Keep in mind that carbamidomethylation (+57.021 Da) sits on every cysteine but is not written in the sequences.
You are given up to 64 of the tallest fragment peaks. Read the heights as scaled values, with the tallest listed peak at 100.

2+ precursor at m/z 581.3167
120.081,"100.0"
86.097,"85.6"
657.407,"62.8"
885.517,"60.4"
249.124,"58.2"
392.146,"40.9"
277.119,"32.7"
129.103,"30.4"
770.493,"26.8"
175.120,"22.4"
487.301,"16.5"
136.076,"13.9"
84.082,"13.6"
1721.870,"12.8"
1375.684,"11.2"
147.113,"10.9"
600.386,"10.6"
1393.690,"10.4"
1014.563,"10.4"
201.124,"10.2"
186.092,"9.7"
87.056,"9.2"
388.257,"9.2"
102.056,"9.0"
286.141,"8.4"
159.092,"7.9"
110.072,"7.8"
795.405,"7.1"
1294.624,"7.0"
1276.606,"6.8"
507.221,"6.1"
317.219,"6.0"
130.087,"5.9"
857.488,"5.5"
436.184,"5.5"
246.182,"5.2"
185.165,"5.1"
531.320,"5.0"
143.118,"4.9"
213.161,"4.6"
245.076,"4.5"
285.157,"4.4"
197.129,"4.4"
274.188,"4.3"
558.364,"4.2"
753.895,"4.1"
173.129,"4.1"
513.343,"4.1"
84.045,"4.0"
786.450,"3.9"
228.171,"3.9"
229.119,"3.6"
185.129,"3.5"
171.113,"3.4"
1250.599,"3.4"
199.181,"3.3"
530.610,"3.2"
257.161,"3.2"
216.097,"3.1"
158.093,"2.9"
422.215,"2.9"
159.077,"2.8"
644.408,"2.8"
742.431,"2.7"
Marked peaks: 175.120 -> y1, 274.188 -> y2, 487.301 -> y4, 600.386 -> y5, 657.407 -> y6, 770.493 -> y7, 885.517 -> y8, 1014.563 -> y9, 277.119 -> b2, 392.146 -> b3, 158.093 -> y1-NH3, 257.161 -> y2-NH3, 249.124 -> a2, 143.118 -> int(LG-CO), 171.113 -> int(LG), 201.124 -> int(DL-CO), 229.119 -> int(DL), 245.076 -> int(ED), 285.157 -> int(GIN), 286.141 -> int(DLG), 84.045 -> immonium E-H2O, 86.097 -> immonium L/I, 87.056 -> immonium N, 102.056 -> immonium E, 120.081 -> immonium F
ID: FEDLGINVVR 99%
PTMs: none
Theoretical neutral mass: 1160.6190 Da
Matched intensity: 69%
Backbone bonds with an ion: 8 of 9
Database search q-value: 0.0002
Source protein: 1,3-beta-glucanosyltransferase (SMACR_00788, A0A8S9A0L5)
Residues: 78-87
Species: Sordaria macrospora
Stretches of unproven order: N7-V8

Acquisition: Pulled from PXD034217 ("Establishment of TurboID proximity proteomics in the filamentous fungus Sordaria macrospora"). The biological source of the sample is Sordaria macrospora. Sample conditions: material: mycelium; medium: Sordaria Westergaard's medium with 50 nM biotin and 40 mg/L arginine; time: 4 days growth; treatment: biotin boost 10 µM, 30 min; extract: biotin affinity purification (Strep-Tactin). Digestion enzyme: trypsin. Instrument: Q Exactive HF. Where isotope peaks gave a fragment's charge, it was converted to its singly charged m/z.